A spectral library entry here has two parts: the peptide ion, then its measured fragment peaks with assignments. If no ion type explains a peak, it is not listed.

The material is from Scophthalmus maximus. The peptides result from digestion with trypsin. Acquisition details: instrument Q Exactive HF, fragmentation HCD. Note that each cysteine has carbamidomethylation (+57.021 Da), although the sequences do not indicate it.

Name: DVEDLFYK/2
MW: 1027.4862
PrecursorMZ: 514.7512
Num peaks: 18
120.081 13 imm F
129.102 9 y1-H2O
130.087 5 y1-NH3
136.076 7 imm Y
147.113 13 y1
187.108 100 a2
201.123 3 VE-CO internal
215.102 13 b2
229.119 3 VE internal
245.078 4 ED internal
310.176 17 y2
358.161 9 EDL internal
376.187 3 DLF internal
457.245 7 y3
570.327 8 y4
685.355 14 y5
796.388 8 y6-H2O
814.397 47 y6
Probability: 0.99

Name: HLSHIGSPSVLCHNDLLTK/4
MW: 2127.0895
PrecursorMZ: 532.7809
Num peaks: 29
110.071 37 imm H
129.102 53 y1-H2O
130.087 28 y1-NH3
147.113 63 y1
238.123 11 b4^2
248.162 19 y2
251.152 14 b2
294.666 10 b5^2
323.178 14 b6^2
338.185 11 b3
357.686 13 b7-H2O^2
366.696 18 b7^2
457.236 18 b4-H2O
466.252 12 y12^3
475.241 51 b4
508.270 12 b10^2
528.273 34 parent-H2O^4
528.530 10 parent-NH3^4
552.268 10 b15^3
650.329 100 y11^2
690.347 40 y12-NH3^2
698.870 33 y12^2
742.386 13 y13^2
762.392 11 y14-NH3^2
770.884 35 y14^2
823.421 9 y7-NH3
840.465 12 y7
884.450 10 b16^2
1000.491 12 y8
Probability: 0.99

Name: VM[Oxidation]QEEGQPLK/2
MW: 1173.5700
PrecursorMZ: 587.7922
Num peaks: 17
129.102 61 y1-H2O
130.086 18 y1-NH3
147.113 73 y1
183.113 14 b2-CH4SO
247.111 41 b2
357.249 54 y3
375.168 9 b3
456.231 5 y8-NH3^2
538.256 31 y9^2
542.330 15 y5
555.794 46 parent-CH4SO^2
578.783 8 parent-H2O^2
671.372 23 y6
800.419 44 y7
911.450 43 y8-NH3
928.473 100 y8
1075.510 6 y9
Probability: 0.99

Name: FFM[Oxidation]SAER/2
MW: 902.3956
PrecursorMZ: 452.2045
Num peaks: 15
120.081 100 imm F
158.092 2 y1-NH3
175.119 14 y1
267.149 39 a2
295.145 8 b2
346.672 5 y6-CH4SO^2
369.665 2 y6-H2O^2
378.181 2 b3-CH4SO
378.672 11 y6^2
444.223 2 y4-H2O
462.231 30 y4
545.267 37 y5-CH4SO
609.266 44 y5
692.336 14 y6-CH4SO
756.336 15 y6
Probability: 0.99

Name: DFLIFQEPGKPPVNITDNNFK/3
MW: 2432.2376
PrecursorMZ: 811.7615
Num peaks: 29
120.081 37 imm F
129.102 53 y1-H2O
130.086 9 y1-NH3
147.112 9 y1
186.124 30 GK internal
235.107 43 a2
258.107 11 QE internal
263.103 84 b2
276.136 13 FQ internal
283.177 56 PGK internal
294.184 8 y2
376.187 100 b3
405.176 8 FQE internal
489.271 20 b4
522.268 15 y4
629.823 43 y11^2
738.350 8 y6
762.394 10 y14-NH3^2
770.913 82 y14^2
826.426 21 y15-H2O^2
835.433 18 y15^2
890.956 13 y16-NH3^2
891.451 25 y16-NH3^2 isotope
893.453 11 b7
965.477 18 y8
973.001 41 y17^2
1029.549 9 y18^2
1161.581 12 y10
1258.643 88 y11
Probability: 0.90

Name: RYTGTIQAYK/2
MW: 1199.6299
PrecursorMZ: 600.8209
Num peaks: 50
129.102 43 y1-H2O
130.086 26 y1-NH3
136.076 78 imm Y
147.113 61 y1
172.108 1 QA-CO internal
200.103 3 QA internal
207.113 5 AY-CO internal
235.108 2 AY internal
242.150 4 IQ internal
290.147 2 b5^2
292.166 8 y2-H2O
293.150 1 y2-NH3
310.176 54 y2
320.171 1 b2
337.685 10 b6-H2O^2
346.690 11 b6^2
363.165 1 QAY internal
381.213 26 y3
401.716 4 b7-H2O^2
410.719 22 b7^2
421.218 2 b3
437.232 3 b8-H2O^2
437.728 4 b8-NH3^2
446.237 17 b8^2
478.242 1 b4
491.259 4 y4-H2O
492.246 5 y4-NH3
509.274 8 y4
551.290 1 a5
561.277 4 b5-H2O
579.290 29 b5
591.821 6 parent-H2O^2
592.311 31 parent-NH3^2
622.352 2 y5
664.378 12 a6
674.364 1 b6-H2O
675.345 2 b6-NH3
692.373 42 b6
780.425 2 y7
792.436 11 a7
803.404 3 b7-NH3
820.432 51 b7
863.474 38 a8
874.439 6 b8-NH3
881.467 3 y8
891.468 100 b8
1026.536 24 y9-H2O
1037.509 3 b9-NH3
1044.543 6 y9
1054.532 49 b9
Probability: 0.99